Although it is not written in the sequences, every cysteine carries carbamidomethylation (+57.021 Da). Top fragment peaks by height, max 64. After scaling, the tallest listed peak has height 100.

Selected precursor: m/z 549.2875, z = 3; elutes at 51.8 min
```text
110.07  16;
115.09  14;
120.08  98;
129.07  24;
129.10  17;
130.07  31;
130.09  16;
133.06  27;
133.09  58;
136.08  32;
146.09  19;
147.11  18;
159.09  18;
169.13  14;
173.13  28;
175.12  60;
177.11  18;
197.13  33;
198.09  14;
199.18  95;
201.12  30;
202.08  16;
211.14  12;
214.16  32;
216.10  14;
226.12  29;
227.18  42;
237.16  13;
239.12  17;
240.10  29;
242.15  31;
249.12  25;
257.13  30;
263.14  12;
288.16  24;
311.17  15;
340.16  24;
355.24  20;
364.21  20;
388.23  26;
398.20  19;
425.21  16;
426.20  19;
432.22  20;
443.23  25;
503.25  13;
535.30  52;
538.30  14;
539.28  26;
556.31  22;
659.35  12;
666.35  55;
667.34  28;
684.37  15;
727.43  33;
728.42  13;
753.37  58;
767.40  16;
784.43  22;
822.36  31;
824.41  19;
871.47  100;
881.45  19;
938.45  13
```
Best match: LIQQPQNASMFVNR - very high
Modified residues: none
Theoretical neutral mass: 1644.8406 Da
Explained intensity: 32%
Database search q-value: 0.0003
Source protein: 4-aminobutyrate aminotransferase, mitochondrial (ABAT, P80404)
Order taken from the database: Q4-Q6, V12-N13
Fragment annotation:
* 120.08 = imm(F)
* 175.12 = y1
* 199.18 = a2
* 227.18 = b2
* 340.16 = internal-PQN
* 355.24 = b3
* 388.23 = y3
* 535.30 = y4
* 666.35 = y5
* 753.37 = y6
* 824.41 = y7
* 938.45 = y8

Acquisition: This sample is of Homo sapiens origin. Protease used: trypsin. MS/MS on Orbitrap Exploris 480, fragmentation by HCD.